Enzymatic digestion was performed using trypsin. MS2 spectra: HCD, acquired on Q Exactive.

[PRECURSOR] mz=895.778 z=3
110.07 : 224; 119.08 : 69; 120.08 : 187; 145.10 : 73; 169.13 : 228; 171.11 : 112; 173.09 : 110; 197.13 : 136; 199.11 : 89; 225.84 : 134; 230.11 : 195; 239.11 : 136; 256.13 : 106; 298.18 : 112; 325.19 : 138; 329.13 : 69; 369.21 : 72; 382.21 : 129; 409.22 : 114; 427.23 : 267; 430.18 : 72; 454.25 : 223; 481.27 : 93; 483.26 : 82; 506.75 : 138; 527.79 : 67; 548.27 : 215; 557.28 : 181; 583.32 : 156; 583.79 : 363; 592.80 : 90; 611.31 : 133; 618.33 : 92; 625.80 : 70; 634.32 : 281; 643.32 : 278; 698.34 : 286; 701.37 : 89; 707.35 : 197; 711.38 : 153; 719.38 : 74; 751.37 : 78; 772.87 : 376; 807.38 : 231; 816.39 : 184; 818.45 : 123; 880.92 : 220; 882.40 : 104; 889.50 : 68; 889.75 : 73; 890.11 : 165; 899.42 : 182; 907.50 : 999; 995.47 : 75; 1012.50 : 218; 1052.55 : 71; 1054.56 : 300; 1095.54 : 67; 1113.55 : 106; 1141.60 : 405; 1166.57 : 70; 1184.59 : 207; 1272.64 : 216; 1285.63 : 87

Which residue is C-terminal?
Alanine, symbol A.

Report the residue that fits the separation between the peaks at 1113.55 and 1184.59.
Measured gap 71.04 versus residue mass 71.04: a match to alanine (A).

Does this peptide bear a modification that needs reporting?
No, nothing to report.

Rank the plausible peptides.
TPVANQSSNLTATQMSFPVQGVHTVA
Chance of being right: 0.95
Alternatives: none in contention

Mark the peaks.
y4	427.23
y6	583.32
y7	711.38
y9	907.50
y9++	454.25
y10	1054.56
y10++	527.79
y11	1141.60
y12	1272.64
y14++	751.37
b2	199.11
b3	298.18
b4	369.21
b6	611.31
b7	698.34
b9	899.42
b10	1012.50
b11	1113.55
b12	1184.59
b13	1285.63
y4-H2O	409.22
b9-NH3	882.40
b10-NH3	995.47
b11-H2O	1095.54
b12-H2O	1166.57
a2	171.11
TA-CO internal	145.10
PV-CO internal	169.13
TA internal	173.09
PV internal	197.13
TQ internal	230.11
HT internal	239.11
PVQ internal	325.19
PVAN internal	382.21
PVQGV internal	481.27
PVQGVH internal	618.33
H immonium	110.07
F immonium	120.08

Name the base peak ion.
The signal at m/z 907.50 is annotated y9: the last 9 residues (PVQGVHTVA), charge 1+.

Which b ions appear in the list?
b2, b3, b4, b6, b7, b9, b10, b11, b12 and b13.